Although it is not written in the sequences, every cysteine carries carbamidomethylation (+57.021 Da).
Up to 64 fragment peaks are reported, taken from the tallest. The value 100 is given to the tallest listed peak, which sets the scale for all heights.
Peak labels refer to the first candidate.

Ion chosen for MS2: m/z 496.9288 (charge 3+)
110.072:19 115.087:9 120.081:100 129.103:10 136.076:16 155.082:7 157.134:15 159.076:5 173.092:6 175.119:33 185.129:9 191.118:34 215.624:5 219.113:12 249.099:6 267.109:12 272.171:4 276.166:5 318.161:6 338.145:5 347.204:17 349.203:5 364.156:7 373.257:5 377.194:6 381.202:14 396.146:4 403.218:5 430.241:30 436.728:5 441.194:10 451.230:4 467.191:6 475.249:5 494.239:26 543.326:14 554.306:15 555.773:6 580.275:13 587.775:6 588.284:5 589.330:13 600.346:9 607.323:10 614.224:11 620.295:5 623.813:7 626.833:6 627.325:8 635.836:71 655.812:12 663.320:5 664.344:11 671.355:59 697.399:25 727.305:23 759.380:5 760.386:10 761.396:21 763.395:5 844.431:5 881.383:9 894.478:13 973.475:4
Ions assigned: 175.12: y1; 373.26: y3; 589.33: y5; 894.48: y8; 554.31: y10 2+; 635.84: y11 2+; 671.36: y12 2+; 219.11: b2; 763.40: b7; 494.24: b9 2+; 626.83: y11-H2O 2+; 627.33: y11-NH3 2+; 191.12: a2; 377.19: internal-YGR; 110.07: H immonium; 120.08: F immonium; 136.08: Y immonium
Top candidate: FAYGRPAHSEVVR [firm, 99%]
Elemental formula: C67H101N21O18; Precursor mass error: +0.8 ppm; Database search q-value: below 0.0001; From protein: Monooxygenase (FRAAL2173, Q0RNR4); Position in protein: 198-210; Neutral mass: 1487.765 Da; Order not fixed by the main ion series: G4-R5, P6-A7
Probably co-isolated: LAEHEM(+15.99)PGLM(+15.99)ATR [z=3] - 185.13: b2; 276.17: y2; 347.20: y3; 451.23: b4; 580.28: b5; 607.32: y5; 664.34: y6; 727.31: b6; 761.40: y7; 881.38: b8

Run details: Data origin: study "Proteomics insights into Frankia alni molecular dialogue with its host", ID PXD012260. The sample analysed here came from Frankia alni ACN14a. Digest: trypsin. For these measurements the instrument was Q Exactive.